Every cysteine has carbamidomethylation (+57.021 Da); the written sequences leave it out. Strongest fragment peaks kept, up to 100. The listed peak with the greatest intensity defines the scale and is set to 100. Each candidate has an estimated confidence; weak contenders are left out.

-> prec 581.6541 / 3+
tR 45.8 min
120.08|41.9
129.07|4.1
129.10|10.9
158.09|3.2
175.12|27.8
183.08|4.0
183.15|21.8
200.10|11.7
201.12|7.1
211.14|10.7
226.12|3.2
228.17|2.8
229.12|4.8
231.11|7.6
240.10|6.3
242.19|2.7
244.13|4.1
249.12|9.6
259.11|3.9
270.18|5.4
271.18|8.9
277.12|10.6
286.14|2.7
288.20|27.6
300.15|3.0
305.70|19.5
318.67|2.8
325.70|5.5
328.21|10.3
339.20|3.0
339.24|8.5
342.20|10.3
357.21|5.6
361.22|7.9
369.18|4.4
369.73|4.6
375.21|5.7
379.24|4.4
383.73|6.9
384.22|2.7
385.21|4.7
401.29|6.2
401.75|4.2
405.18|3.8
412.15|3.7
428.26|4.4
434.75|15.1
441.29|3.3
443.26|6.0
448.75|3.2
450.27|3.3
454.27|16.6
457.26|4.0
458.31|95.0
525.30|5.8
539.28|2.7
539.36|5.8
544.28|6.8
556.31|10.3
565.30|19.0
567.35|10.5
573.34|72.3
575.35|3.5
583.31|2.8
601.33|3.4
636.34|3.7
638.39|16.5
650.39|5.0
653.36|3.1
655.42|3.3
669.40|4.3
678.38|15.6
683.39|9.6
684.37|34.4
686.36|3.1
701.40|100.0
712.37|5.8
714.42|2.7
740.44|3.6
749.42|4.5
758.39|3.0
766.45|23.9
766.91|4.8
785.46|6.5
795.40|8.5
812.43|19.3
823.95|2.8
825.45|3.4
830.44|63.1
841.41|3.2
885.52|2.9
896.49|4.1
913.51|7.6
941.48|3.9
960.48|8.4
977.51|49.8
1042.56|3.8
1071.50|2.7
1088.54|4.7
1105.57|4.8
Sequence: PLKDIAQFEQDGILR, 0.99
Modified residues: none; Chemical formula: C78H127N21O24; Precursor mass error: +2.4 ppm; Intensity explained: 76%; Protein's organism: Homo sapiens; Stretches of unproven order: P1-L2
Peak annotations:
175.12 → y(1)
288.20 → y(2)
401.29 → y(3)
458.31 → y(4)
573.34 → y(5)
701.40 → y(6)
830.44 → y(7)
977.51 → y(8)
1105.57 → y(9)
766.91 → y(13)^2
211.14 → b(2)
339.24 → b(3)
454.27 → b(4)
567.35 → b(5)
638.39 → b(6)
766.45 → b(7)
383.73 → b(7)^2
913.51 → b(8)
457.26 → b(8)^2
1042.56 → b(9)
158.09 → y(1)-NH3
271.18 → y(2)-NH3
441.29 → y(4)-NH3
556.31 → y(5)-NH3
683.39 → y(6)-H2O
684.37 → y(6)-NH3
342.20 → y(6)-H2O^2
812.43 → y(7)-H2O
960.48 → y(8)-NH3
1088.54 → y(9)-NH3
544.28 → y(9)-H2O^2
636.34 → y(11)-H2O^2
758.39 → y(13)-NH3^2
749.42 → b(7)-NH3
375.21 → b(7)-NH3^2
896.49 → b(8)-NH3
448.75 → b(8)-NH3^2
183.15 → a(2)
539.36 → a(5)
885.52 → a(8)
200.10 → int(AQ)
201.12 → int(DI-CO)
229.12 → int(DI)
242.19 → int(LK)
244.13 → int(KD)
249.12 → int(FE-CO)
259.11 → int(FE-H2O)
277.12 → int(FE)
286.14 → int(DGI)
300.15 → int(DIA)
357.21 → int(LKD)
405.18 → int(QFE)
120.08 → imm(F)

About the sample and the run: The biological material was derived from Homo sapiens. Tandem mass spectra were obtained by HCD.